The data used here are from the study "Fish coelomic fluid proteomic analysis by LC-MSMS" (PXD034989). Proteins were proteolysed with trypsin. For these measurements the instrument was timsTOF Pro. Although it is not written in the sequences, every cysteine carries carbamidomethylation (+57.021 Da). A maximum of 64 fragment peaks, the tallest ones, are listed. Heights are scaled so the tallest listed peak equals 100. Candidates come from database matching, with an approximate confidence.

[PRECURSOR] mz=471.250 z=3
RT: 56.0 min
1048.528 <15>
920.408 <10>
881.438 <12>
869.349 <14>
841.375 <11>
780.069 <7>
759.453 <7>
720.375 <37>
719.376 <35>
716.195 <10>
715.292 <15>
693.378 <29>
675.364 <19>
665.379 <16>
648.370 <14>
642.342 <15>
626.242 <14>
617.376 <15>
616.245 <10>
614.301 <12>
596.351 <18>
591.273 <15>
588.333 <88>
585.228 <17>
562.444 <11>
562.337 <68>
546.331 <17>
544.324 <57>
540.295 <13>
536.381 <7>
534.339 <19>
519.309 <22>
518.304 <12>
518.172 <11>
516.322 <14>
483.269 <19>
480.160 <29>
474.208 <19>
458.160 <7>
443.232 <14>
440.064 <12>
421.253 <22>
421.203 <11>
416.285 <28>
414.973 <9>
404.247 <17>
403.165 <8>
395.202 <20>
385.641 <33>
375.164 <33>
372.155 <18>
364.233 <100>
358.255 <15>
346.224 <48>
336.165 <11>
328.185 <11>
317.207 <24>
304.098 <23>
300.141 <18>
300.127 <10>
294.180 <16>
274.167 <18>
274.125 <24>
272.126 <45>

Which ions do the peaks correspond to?
y4+ = 416.29, y6+ +GD = 588.33, y7+ +M = 719.38, y10+ +PTM = 1048.53, b3+ +LLH = 364.23, b5+ +PT = 562.34, b6+ +M = 693.38, b8+ +MG = 881.44, b3-H2O+ = 346.22, b5-H2O+ = 544.32, b6-H2O+ = 675.36, a5+ = 534.34, a6+ = 665.38, int(GDV) = 272.13, int(MGD) = 304.10, int(DVL) = 328.19, int(HPT) = 336.17, int(MGDV) = 403.17

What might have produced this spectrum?
LLHPTMMGDVLGK
How sure: high

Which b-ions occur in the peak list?
b3, b5, b6 and b8.

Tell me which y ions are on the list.
y4, y6, y7 and y10.

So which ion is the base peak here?
Peak m/z 364.233 -> b3+: the first 3 residues (LLH), charge 1+.

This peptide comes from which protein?
Complement C3 (GSONMT00020946001, A0A060XVF4, Oncorhynchus mykiss), residues 1116 to 1128 (shared; other genes: 4).